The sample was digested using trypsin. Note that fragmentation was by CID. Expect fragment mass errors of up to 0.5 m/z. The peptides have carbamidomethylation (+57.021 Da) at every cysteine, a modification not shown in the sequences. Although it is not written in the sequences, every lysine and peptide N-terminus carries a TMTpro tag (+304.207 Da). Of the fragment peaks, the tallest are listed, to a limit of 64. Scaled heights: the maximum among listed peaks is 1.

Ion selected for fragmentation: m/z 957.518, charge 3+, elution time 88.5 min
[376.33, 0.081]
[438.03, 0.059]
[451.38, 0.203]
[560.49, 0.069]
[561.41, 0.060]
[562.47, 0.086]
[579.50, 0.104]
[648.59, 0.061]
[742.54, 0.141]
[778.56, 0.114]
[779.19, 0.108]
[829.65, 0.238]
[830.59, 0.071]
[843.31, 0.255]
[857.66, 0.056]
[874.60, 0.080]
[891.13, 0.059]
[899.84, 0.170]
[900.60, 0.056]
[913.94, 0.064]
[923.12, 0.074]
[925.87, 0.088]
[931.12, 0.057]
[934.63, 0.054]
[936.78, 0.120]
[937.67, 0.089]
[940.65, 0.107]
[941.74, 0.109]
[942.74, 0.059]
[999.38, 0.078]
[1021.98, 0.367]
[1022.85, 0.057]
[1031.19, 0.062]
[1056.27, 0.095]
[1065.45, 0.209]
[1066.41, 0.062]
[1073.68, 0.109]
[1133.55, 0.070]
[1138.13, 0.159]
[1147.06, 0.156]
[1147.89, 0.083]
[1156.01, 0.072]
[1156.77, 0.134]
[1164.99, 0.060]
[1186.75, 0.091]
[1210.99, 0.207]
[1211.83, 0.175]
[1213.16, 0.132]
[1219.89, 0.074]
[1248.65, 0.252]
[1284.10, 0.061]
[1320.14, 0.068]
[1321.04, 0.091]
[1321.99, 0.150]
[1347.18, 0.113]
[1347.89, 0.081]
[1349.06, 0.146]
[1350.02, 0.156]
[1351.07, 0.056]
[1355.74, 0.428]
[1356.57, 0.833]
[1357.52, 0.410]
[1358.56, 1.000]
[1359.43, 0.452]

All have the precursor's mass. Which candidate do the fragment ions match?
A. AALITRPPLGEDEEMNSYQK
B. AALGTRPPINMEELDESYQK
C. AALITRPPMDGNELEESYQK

B, i.e. AALGTRPPINMEELDESYQK.

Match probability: 99%
Annotated peaks: y1 +K 451.38; y2 +Q 579.50; y3 +Y 742.54; y4 +S 829.65; y6 +DE 1073.68; y7 +L 1186.75; y14++ 999.38; y17++ +GTR 1156.01; b1 +A 376.33; b3 +AL 560.49; b6 +GTR 874.60; b6++ 438.03; b10++ 648.59; b12++ +ME 778.56; b13++ +E 843.31; b14++ +L 899.84; b16++ +DE 1021.98; b17++ +S 1065.45; b19++ +YQ 1210.99; y2-NH3 562.47; y5-H2O 940.65; b6-NH3 857.66; b17-H2O++ 1056.27; y13-H2O++ or y5-NH3 941.74; b18++ or y17-H2O++ 1147.06; y4 iso1 830.59